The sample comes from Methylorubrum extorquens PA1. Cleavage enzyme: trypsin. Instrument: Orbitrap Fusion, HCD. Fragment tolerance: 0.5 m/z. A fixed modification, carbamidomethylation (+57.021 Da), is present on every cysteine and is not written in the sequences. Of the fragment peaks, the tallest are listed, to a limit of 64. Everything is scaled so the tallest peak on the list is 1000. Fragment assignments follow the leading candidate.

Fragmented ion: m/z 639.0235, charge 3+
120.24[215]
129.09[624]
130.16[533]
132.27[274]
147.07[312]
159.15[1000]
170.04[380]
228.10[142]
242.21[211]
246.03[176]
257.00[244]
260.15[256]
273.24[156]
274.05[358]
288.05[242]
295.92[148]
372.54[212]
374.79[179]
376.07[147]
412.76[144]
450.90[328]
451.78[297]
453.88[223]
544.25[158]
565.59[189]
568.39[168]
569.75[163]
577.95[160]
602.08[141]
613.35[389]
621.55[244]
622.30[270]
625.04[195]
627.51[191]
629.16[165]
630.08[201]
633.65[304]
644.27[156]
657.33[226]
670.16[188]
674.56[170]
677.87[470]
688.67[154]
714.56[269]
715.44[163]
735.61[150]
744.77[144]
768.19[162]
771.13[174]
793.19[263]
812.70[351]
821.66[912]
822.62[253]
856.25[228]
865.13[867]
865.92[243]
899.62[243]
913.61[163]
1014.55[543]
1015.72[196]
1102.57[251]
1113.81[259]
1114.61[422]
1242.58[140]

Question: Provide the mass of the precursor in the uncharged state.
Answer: In daltons, 1914.049, from (m/z − 1.00728) × 3.

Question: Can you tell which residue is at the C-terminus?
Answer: K = lysine.

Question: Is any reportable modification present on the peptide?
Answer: No.

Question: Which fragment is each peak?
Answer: 129.09 is y1-H2O, 147.07 is y1, 159.15 is W immonium, 242.21 is y2-H2O, 246.03 is a2, 260.15 is y2, 274.05 is b2, 621.55 is y11(2+), 677.87 is y12(2+), 714.56 is y6, 793.19 is y14(2+), 821.66 is y15(2+), 865.13 is y16(2+), 899.62 is y8, 1014.55 is y9, 1015.72 is y9+i

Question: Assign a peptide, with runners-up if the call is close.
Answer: WSGTEIKVDGQDLLILK
Certainty: 99%
Alternatives: n/a

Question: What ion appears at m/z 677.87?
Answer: The ion y12(2+) accounts for m/z 677.87: the last 12 residues (IKVDGQDLLILK), charge 2+.

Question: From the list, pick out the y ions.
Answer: y1, y2, y6, y8, y9, y11, y12, y14, y15 and y16.

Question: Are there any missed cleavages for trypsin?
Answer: 1, after K7.

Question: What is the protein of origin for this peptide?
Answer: Co-chaperonin GroES (groES, B7KWC2), residues 70 to 86.